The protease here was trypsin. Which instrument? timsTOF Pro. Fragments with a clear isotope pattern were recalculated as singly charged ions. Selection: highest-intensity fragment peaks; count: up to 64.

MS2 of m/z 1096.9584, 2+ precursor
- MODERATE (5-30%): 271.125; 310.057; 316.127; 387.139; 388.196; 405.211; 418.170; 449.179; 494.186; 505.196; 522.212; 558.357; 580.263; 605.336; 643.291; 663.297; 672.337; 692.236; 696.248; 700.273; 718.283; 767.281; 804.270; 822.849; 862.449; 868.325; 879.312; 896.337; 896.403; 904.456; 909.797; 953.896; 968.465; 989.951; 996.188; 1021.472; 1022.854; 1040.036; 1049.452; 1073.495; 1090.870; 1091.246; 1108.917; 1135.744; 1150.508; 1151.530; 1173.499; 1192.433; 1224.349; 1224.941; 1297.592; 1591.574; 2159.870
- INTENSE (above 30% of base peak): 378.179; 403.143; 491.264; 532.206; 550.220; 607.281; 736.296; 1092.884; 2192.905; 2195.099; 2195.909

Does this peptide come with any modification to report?
Yes, the peptide bears carbamidomethylation on C7, carbamidomethylation on C10 and carbamidomethylation on C15.

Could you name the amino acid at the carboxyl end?
That is lysine (K).

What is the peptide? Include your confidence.
* ESADFWC(+57.02)FEC(+57.02)EQLLC(+57.02)AK, probability 0.99

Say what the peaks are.
y3 378.18
b4 403.14
int. DFW 449.18
y4 491.26
int. FWC(+57.02) 494.19
b5-H2O 532.21
b5 550.22
b6-H2O 718.28
b6 736.30
a7 868.33
b7 896.34
y8 1021.47
y9 1150.51
y10 1297.59
precursor 2192.91

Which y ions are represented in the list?
y3, y4, y8, y9 and y10.